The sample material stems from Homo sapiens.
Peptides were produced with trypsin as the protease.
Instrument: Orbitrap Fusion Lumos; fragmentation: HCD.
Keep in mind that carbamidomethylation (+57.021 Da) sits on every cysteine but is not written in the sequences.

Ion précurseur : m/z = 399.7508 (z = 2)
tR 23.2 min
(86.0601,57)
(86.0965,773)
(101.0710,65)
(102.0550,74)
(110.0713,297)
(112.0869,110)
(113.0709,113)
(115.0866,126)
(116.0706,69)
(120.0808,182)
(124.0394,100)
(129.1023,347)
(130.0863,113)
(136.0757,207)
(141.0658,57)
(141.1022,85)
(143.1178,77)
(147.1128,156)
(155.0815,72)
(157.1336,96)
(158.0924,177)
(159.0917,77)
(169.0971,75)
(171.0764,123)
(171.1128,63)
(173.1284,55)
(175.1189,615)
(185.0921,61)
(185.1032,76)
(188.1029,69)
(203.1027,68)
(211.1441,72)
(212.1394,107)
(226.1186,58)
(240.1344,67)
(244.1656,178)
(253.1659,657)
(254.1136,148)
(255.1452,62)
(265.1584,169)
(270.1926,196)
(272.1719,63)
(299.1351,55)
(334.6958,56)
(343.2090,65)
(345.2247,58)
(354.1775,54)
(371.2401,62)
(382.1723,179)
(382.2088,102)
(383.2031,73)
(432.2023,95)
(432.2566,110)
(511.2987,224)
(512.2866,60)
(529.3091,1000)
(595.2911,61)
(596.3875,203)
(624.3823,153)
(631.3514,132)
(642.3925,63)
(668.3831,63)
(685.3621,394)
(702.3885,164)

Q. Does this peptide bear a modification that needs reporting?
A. Negative.

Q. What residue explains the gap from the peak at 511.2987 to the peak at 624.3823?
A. The gap equals 113.0836 and corresponds to leucine or isoleucine (L/I), which has a residue mass of 113.0841.

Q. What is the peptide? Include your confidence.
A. LRPSGLR
Certainty: near certain, 99%
Alternative assignments: none in contention

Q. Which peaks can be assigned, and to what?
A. 86.0965 [immonium L/I] | 112.0869 [immonium R-NH3] | 143.1178 [internal GL-CO] | 158.0924 [y1-NH3] | 171.1128 [internal GL] | 175.1189 [y1] | 185.0921 [internal PS] | 253.1659 [b2-NH3] | 265.1584 [y5++] | 270.1926 [b2] | 334.6958 [y6-NH3++] | 343.2090 [y6++] | 345.2247 [y3] | 432.2566 [y4] | 511.2987 [b5] | 512.2866 [y5-NH3] | 529.3091 [y5] | 596.3875 [a6] | 624.3823 [b6] | 668.3831 [y6-NH3]